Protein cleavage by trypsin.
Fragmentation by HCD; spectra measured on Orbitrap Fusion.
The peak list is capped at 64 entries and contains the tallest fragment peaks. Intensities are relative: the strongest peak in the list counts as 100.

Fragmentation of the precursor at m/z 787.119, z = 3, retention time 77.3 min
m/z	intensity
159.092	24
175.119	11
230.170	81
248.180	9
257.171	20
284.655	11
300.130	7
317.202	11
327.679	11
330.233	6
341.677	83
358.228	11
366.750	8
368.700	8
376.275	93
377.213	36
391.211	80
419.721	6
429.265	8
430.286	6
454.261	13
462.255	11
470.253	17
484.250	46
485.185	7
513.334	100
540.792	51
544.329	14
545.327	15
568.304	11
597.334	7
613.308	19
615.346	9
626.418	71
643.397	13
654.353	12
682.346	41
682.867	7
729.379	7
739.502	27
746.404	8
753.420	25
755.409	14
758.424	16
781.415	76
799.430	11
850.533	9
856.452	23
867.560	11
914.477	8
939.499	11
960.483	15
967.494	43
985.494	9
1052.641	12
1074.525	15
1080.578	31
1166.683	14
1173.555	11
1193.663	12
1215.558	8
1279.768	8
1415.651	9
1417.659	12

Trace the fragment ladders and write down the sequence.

The precursor, m/z 787.119 with charge state 3+, has neutral mass 2358.335 Da.

y series from the C-terminal end, starting value H2O + H+ (19.018):
y1 376.275: +357.257 = K(+229.16)
y2 513.334: +137.059 = H
y3 626.418: +113.084 = L/I
y4 739.502: +113.084 = L/I
y5 867.560: +128.058 = Q
y7 1052.641: +185.081 = a mass that would fit A + N, or G + Q
y8 1166.683: +114.042 = N
y9 1279.768: +113.085 = L/I
From the final y ion to the whole peptide (MH+): 1079.57 = a gap, left open

Start at 1.007 (a proton) and follow the b series from the N-terminus:
b1 317.202: +316.195 = S with the terminal +229.16
b2 454.261: +137.059 = H
b3 568.304: +114.043 = N
b4 682.346: +114.042 = N
b5 781.415: +99.069 = V
b6 967.494: +186.079 = W
b7 1080.578: +113.084 = L/I
b8 1193.663: +113.085 = L/I

Combined: [+229.1629]-SHNNVWLLN(185.081 Da)QLLHK[+229.1629]. These steps give only the mass of each gap. L stands for leucine or isoleucine, which have the same mass.

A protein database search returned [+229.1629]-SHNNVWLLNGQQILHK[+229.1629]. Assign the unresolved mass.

- GQ: calculated 185.080, observed 185.081
Total: 2358.333 Da calculated, 2358.335 Da from the precursor.

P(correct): 99%
Matched peaks:
imm W: 159.092
intact tag: 230.170
y2++: 257.171
b3++: 284.655
internal NGQ: 300.130
b1: 317.202
b4++: 341.677
y1: 376.275
b5++: 391.211
b2: 454.261
b6++: 484.250
y2: 513.334
b7++: 540.792
b3: 568.304
b8++: 597.334
y3: 626.418
b9++: 654.353
b4: 682.346
b10++: 682.867
y4: 739.502
a5: 753.420
b5: 781.415
y5-NH3: 850.533
y5: 867.560
a6: 939.499
b6: 967.494
y7: 1052.641
b7: 1080.578
y8: 1166.683
b8: 1193.663
y9: 1279.768
Apparently also in the isolation window: [+229.1629]-SINVDSDNLGMEGPSPLTER (3+), giving y1 175.119, b2 430.286, b3 544.329, y5 615.346, b4 643.397, b5 758.424, y7 799.430, y8 856.452, b7 960.483, y9 985.494, b8 1074.525, y11 1173.555